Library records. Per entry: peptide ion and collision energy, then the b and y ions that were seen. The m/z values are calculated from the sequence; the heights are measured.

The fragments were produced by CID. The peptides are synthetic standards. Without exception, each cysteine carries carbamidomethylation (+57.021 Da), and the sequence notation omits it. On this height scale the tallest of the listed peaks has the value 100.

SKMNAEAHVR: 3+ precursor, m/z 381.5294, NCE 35
137.597 | 1 [y_2^2+] / 174.091 | 1 [b_3^2+] / 175.119 | 5 [y_1] / 206.127 | 8 [y_3^2+]
216.134 | 10 [b_2] / 231.112 | 1 [b_4^2+] / 241.645 | 16 [y_4^2+] / 266.631 | 1 [b_5^2+]
274.187 | 10 [y_2] / 306.167 | 3 [y_5^2+] / 331.152 | 2 [b_6^2+] / 341.685 | 9 [y_6^2+]
347.175 | 7 [b_3] / 366.671 | 11 [b_7^2+] / 398.707 | 14 [y_7^2+] / 411.246 | 12 [y_3]
435.200 | 12 [b_8^2+] / 461.218 | 3 [b_4] / 464.227 | 100 [y_8^2+] / 482.283 | 19 [y_4]
484.735 | 5 [b_9^2+] / 528.274 | 5 [y_9^2+] / 532.255 | 6 [b_5] / 611.326 | 6 [y_5]
661.297 | 5 [b_6] / 682.363 | 7 [y_6] / 732.334 | 1 [b_7] / 796.406 | 2 [y_7]
869.393 | 1 [b_8]

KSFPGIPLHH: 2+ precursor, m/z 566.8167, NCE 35
216.134 | 3 [b_2] / 259.142 | 1 [b_5^2+] / 293.136 | 7 [y_2] / 337.193 | 2 [y_6^2+]
363.203 | 14 [b_3] / 364.211 | 4 [b_7^2+] / 385.719 | 15 [y_7^2+] / 406.220 | 5 [y_3]
459.253 | 20 [y_8^2+] / 460.255 | 11 [b_4] / 489.282 | 24 [b_9^2+] / 503.272 | 94 [y_4]
517.277 | 13 [b_5] / 616.357 | 9 [y_5] / 630.361 | 48 [b_6] / 673.378 | 12 [y_6]
727.414 | 5 [b_7] / 770.431 | 84 [y_7] / 840.498 | 16 [b_8] / 917.499 | 19 [y_8]
977.557 | 100 [b_9] / 1004.531 | 30 [y_9]

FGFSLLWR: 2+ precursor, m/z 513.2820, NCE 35
175.119 | 10 [y_1] / 205.097 | 23 [b_2] / 294.187 | 1 [y_4^2+] / 352.166 | 25 [b_3]
361.198 | 64 [y_2] / 411.237 | 47 [y_6^2+] / 439.198 | 17 [b_4] / 474.282 | 92 [y_3]
552.282 | 28 [b_5] / 587.366 | 46 [y_4] / 665.366 | 30 [b_6] / 674.398 | 100 [y_5]
821.467 | 59 [y_6] / 851.445 | 13 [b_7] / 878.488 | 24 [y_7]

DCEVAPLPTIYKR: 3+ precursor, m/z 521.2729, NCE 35
175.119 | 1 [y_1] / 276.065 | 16 [b_2] / 290.184 | 1 [y_4^2+] / 303.214 | 1 [y_2]
340.708 | 1 [y_5^2+] / 389.235 | 6 [y_6^2+] / 405.107 | 13 [b_3] / 445.777 | 3 [y_7^2+]
466.277 | 1 [y_3] / 494.303 | 27 [y_8^2+] / 504.176 | 13 [b_4] / 529.821 | 34 [y_9^2+]
575.213 | 4 [b_5] / 579.356 | 58 [y_10^2+] / 579.361 | 58 [y_4] / 643.877 | 100 [y_11^2+]
672.266 | 1 [b_6] / 680.409 | 1 [y_5] / 694.350 | 1 [b_12^2+] / 777.462 | 8 [y_6]
785.350 | 1 [b_7] / 882.403 | 1 [b_8] / 890.546 | 1 [y_7] / 983.450 | 1 [b_9]
987.599 | 1 [y_8]

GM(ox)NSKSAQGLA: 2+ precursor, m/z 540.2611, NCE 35
203.139 | 2 [y_2] / 205.064 | 3 [b_2] / 260.160 | 4 [y_3] / 311.137 | 1 [b_6^2+]
319.107 | 2 [b_3] / 381.211 | 1 [y_8^2+] / 388.219 | 5 [y_4] / 406.139 | 10 [b_4]
410.685 | 1 [b_8^2+] / 438.233 | 1 [y_9^2+] / 439.195 | 9 [b_9^2+] / 459.256 | 2 [y_5]
495.737 | 100 [b_10^2+] / 511.750 | 1 [y_10^2+] / 534.234 | 1 [b_5] / 546.288 | 1 [y_6]
621.266 | 2 [b_6] / 674.383 | 5 [y_7] / 692.303 | 6 [b_7] / 761.415 | 2 [y_8]
820.362 | 15 [b_8] / 875.458 | 6 [y_9] / 877.383 | 8 [b_9] / 990.467 | 1 [b_10]

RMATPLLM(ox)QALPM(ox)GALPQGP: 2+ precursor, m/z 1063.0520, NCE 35
359.186 | 1 [b_3] / 398.203 | 41 [y_4] / 460.234 | 5 [b_4] / 511.287 | 9 [y_5]
557.286 | 1 [b_5] / 582.325 | 1 [y_6] / 639.346 | 2 [y_7] / 670.365 | 4 [b_12^2+]
670.370 | 4 [b_6] / 772.393 | 1 [b_14^2+] / 783.455 | 9 [b_7] / 786.381 | 1 [y_8]
807.912 | 4 [b_15^2+] / 864.454 | 9 [b_16^2+] / 883.434 | 100 [y_9] / 912.980 | 3 [b_17^2+]
930.490 | 11 [b_8] / 977.010 | 23 [b_18^2+] / 996.518 | 23 [y_10] / 1005.520 | 39 [b_19^2+]
1067.555 | 1 [y_11] / 1129.586 | 12 [b_10] / 1195.614 | 3 [y_12] / 1242.670 | 96 [b_11]
1339.723 | 2 [b_12] / 1342.649 | 5 [y_13] / 1455.733 | 2 [y_14] / 1486.758 | 3 [b_13]
1543.779 | 1 [b_14] / 1614.816 | 10 [b_15] / 1665.870 | 11 [y_16] / 1727.901 | 68 [b_16]
1766.918 | 1 [y_17] / 1837.955 | 1 [y_18]

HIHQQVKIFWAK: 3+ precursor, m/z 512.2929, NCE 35
147.113 | 2 [y_1] / 218.150 | 1 [y_2] / 251.150 | 15 [b_2] / 276.152 | 3 [y_4^2+]
322.667 | 12 [b_5^2+] / 372.201 | 6 [b_6^2+] / 388.209 | 4 [b_3] / 396.742 | 2 [y_6^2+]
404.229 | 4 [y_3] / 436.248 | 3 [b_7^2+] / 446.276 | 5 [y_7^2+] / 492.791 | 11 [b_8^2+]
510.305 | 1 [y_8^2+] / 516.268 | 3 [b_4] / 551.298 | 6 [y_4] / 566.325 | 10 [b_9^2+]
574.335 | 11 [y_9^2+] / 642.864 | 100 [y_10^2+] / 644.326 | 16 [b_5] / 659.364 | 11 [b_10^2+]
664.382 | 11 [y_5] / 694.883 | 29 [b_11^2+] / 699.406 | 26 [y_11^2+] / 743.395 | 9 [b_6]
792.477 | 7 [y_6] / 871.490 | 1 [b_7] / 891.545 | 3 [y_7] / 984.574 | 1 [b_8]
1019.604 | 2 [y_8] / 1131.642 | 1 [b_9] / 1147.662 | 1 [y_9] / 1284.721 | 1 [y_10]

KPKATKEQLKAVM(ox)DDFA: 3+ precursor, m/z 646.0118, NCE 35
213.147 | 1 [b_4^2+] / 226.155 | 4 [b_2] / 237.123 | 7 [y_2] / 327.719 | 1 [b_6^2+]
352.150 | 1 [y_3] / 354.250 | 1 [b_3] / 392.240 | 1 [b_7^2+] / 425.287 | 1 [b_4]
456.269 | 2 [b_8^2+] / 467.177 | 1 [y_4] / 512.811 | 13 [b_9^2+] / 513.252 | 13 [y_9^2+]
526.335 | 1 [b_5] / 576.859 | 9 [b_10^2+] / 577.282 | 9 [y_10^2+] / 612.377 | 7 [b_11^2+]
614.213 | 7 [y_5] / 654.430 | 3 [b_6] / 661.911 | 11 [b_12^2+] / 705.850 | 1 [y_12^2+]
713.281 | 1 [y_6] / 735.429 | 29 [b_13^2+] / 756.374 | 2 [y_13^2+] / 783.472 | 3 [b_7]
784.318 | 8 [y_7] / 791.893 | 4 [y_14^2+] / 792.943 | 30 [b_14^2+] / 850.456 | 100 [b_15^2+]
855.940 | 16 [y_15^2+] / 904.467 | 25 [y_16^2+] / 911.531 | 1 [b_8] / 912.413 | 3 [y_8]
923.990 | 14 [b_16^2+] / 1024.615 | 1 [b_9] / 1025.497 | 1 [y_9] / 1152.710 | 1 [b_10]
1153.556 | 1 [y_10] / 1223.747 | 1 [b_11] / 1282.598 | 1 [y_11] / 1322.815 | 1 [b_12]
1410.693 | 1 [y_12] / 1511.741 | 1 [y_13] / 1582.778 | 1 [y_14] / 1584.878 | 1 [b_14]

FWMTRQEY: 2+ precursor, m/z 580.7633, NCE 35
182.081 | 5 [y_1] / 298.145 | 1 [y_4^2+] / 311.124 | 2 [y_2] / 334.155 | 58 [b_2]
414.189 | 2 [y_6^2+] / 425.705 | 2 [b_6^2+] / 439.182 | 3 [y_3] / 465.195 | 7 [b_3]
490.226 | 37 [b_7^2+] / 507.229 | 5 [y_7^2+] / 566.243 | 4 [b_4] / 595.283 | 9 [y_4]
696.331 | 31 [y_5] / 722.344 | 9 [b_5] / 827.372 | 100 [y_6] / 850.403 | 10 [b_6]
979.445 | 17 [b_7] / 1013.451 | 2 [y_7]

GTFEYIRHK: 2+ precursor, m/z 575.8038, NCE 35
277.182 | 26 [y_4^2+] / 284.172 | 14 [y_2] / 306.145 | 3 [b_3] / 358.714 | 4 [y_5^2+]
423.235 | 17 [y_6^2+] / 434.222 | 2 [b_7^2+] / 435.187 | 14 [b_4] / 440.273 | 64 [y_3]
496.769 | 100 [y_7^2+] / 502.751 | 34 [b_8^2+] / 547.293 | 15 [y_8^2+] / 553.357 | 80 [y_4]
598.251 | 10 [b_5] / 711.335 | 7 [b_6] / 716.420 | 100 [y_5] / 845.463 | 42 [y_6]
867.436 | 59 [b_7] / 992.531 | 12 [y_7] / 1004.495 | 65 [b_8]

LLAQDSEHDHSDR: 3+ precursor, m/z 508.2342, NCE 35
175.119 | 1 [y_1] / 189.093 | 1 [y_3^2+] / 227.175 | 6 [b_2] / 257.622 | 1 [y_4^2+]
290.146 | 1 [y_2] / 298.213 | 1 [b_3] / 315.136 | 1 [y_5^2+] / 377.178 | 1 [y_3]
383.665 | 1 [y_6^2+] / 426.271 | 1 [b_4] / 447.719 | 1 [b_8^2+] / 448.186 | 1 [y_7^2+]
491.702 | 4 [y_8^2+] / 514.237 | 1 [y_4] / 541.298 | 1 [b_5] / 549.216 | 6 [y_9^2+]
573.762 | 1 [b_10^2+] / 613.245 | 7 [y_10^2+] / 617.278 | 1 [b_11^2+] / 628.330 | 1 [b_6]
629.264 | 1 [y_5] / 648.764 | 100 [y_11^2+] / 674.792 | 1 [b_12^2+] / 705.306 | 9 [y_12^2+]
757.373 | 1 [b_7] / 766.323 | 1 [y_6] / 894.432 | 1 [b_8] / 895.365 | 1 [y_7]
982.397 | 1 [y_8] / 1009.458 | 1 [b_9] / 1097.424 | 1 [y_9]

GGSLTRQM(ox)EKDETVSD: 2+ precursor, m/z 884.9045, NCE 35
315.166 | 1 [b_4] / 320.145 | 1 [y_3] / 416.214 | 4 [b_5] / 421.193 | 1 [y_4]
424.208 | 5 [b_8^2+] / 535.221 | 5 [y_9^2+] / 550.235 | 6 [y_5] / 552.777 | 7 [b_10^2+]
572.315 | 19 [b_6] / 599.251 | 3 [y_10^2+] / 610.290 | 18 [b_11^2+] / 665.262 | 9 [y_6]
674.812 | 22 [b_12^2+] / 677.301 | 5 [y_11^2+] / 700.374 | 25 [b_7] / 725.336 | 25 [b_13^2+]
727.825 | 9 [y_12^2+] / 774.870 | 100 [b_14^2+] / 784.367 | 4 [y_13^2+] / 793.357 | 12 [y_7]
818.386 | 49 [b_15^2+] / 827.883 | 21 [y_14^2+] / 847.409 | 28 [b_8] / 856.394 | 2 [y_15^2+]
922.400 | 6 [y_8] / 976.452 | 39 [b_9] / 1069.435 | 1 [y_9] / 1104.547 | 33 [b_10]
1197.494 | 2 [y_10] / 1219.574 | 28 [b_11] / 1348.616 | 9 [b_12] / 1353.595 | 3 [y_11]
1449.664 | 1 [b_13] / 1454.643 | 4 [y_12]